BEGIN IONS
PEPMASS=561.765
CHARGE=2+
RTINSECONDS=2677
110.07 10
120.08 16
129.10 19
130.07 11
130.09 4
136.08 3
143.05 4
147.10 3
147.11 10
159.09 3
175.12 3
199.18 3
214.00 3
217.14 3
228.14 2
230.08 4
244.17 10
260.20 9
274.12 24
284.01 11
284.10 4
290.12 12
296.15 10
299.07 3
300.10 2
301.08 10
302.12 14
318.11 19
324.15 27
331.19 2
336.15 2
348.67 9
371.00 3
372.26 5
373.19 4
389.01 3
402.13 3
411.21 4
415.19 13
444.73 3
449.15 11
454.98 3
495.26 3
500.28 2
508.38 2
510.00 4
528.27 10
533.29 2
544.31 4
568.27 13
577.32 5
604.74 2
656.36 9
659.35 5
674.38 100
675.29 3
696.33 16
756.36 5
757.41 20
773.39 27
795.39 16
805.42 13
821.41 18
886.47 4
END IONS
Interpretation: DWM(+15.99)PTSELK (confidence 0.99)
Theoretical neutral mass: 1121.5063 Da | Cleavages seen: 5 of 8 | Source protein: DENN domain-containing protein 2C (DENND2C, Q68D51) | Location: 547-555 | Species: Homo sapiens | Neutral mass: 1121.515 Da | Residues the ladder does not order: D1-W2, T5-E7
Matched peaks: y1-H2O at 129.10, y1-NH3 at 130.09, y1 at 147.11, W immonium at 159.09, y2 at 260.20, a2 at 274.12, b2-H2O at 284.10, b2 at 302.12, y7^2 at 411.21, int(PTSE) at 415.19, b3 at 449.15, int(PTSEL) at 528.27, y5 at 577.32, y6-H2O at 656.36, y6 at 674.38, y7 at 821.41

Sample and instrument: The sample is from Homo sapiens. The digesting enzyme was trypsin. These are HCD spectra.